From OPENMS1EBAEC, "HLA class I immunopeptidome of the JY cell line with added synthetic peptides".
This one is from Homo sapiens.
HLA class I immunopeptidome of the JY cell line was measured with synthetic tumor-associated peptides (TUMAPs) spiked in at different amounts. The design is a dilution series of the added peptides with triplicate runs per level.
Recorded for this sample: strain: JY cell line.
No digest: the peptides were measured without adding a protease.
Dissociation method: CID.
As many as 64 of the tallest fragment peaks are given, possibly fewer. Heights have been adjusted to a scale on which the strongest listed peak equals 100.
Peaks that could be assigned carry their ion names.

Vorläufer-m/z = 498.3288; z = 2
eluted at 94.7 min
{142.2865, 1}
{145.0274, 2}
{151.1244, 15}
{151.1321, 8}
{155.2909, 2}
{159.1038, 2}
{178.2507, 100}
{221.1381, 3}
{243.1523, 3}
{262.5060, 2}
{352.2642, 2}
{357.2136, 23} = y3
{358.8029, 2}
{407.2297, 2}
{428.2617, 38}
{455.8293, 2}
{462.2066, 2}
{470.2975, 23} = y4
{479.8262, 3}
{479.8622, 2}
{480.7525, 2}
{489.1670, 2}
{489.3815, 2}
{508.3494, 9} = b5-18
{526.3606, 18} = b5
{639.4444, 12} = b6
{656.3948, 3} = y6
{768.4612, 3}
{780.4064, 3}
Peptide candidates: {"LLLSVLPQL": 0.90}
Modifications: none | Bond coverage: 3 of 8 | Observed mass: 994.643 Da